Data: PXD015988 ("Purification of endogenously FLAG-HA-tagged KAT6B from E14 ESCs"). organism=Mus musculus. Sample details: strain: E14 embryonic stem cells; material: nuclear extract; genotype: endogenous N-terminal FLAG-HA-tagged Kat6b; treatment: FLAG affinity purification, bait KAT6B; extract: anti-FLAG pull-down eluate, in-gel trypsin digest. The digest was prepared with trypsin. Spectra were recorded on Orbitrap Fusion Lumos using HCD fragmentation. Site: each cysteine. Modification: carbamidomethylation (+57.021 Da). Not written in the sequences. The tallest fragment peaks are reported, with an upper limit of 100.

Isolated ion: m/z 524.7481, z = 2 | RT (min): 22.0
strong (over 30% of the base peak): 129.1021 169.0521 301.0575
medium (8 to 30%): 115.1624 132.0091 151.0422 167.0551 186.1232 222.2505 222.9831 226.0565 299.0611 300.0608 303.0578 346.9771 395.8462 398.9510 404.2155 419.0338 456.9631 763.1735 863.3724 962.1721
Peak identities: 129.1021 (y1-18), 186.1232 (b2), 404.2155 (y4), 863.3724 (y9)
Sequence: GKEASGDAGEK, tentative